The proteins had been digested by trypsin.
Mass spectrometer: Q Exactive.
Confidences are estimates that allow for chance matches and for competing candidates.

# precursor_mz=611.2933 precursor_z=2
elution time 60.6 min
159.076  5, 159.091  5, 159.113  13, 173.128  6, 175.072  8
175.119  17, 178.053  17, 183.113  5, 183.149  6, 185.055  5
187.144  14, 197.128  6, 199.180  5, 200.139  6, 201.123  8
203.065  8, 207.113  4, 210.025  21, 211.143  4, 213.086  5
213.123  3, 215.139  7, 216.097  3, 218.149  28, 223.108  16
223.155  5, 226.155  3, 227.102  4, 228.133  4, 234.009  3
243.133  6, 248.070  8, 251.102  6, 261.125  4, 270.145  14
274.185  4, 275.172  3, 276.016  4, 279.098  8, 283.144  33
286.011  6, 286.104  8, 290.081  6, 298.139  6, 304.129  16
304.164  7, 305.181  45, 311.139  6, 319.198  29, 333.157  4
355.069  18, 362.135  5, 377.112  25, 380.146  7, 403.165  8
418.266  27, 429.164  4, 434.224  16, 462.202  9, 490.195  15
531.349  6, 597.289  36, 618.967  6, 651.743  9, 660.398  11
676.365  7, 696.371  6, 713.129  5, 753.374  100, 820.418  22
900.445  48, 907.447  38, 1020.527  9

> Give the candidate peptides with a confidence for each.
ASYFGVYDTAK, 99%

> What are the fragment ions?
218.149 y2 | 319.198 y3 | 434.224 y4 | 597.289 y5 | 753.374 y7 | 900.445 y8 | 159.076 b2 | 200.139 y2-H2O | 201.123 y2-NH3 | 304.129 b3-H2O | 304.164 FGV internal | 362.135 YDT-H2O internal | 380.146 YDT internal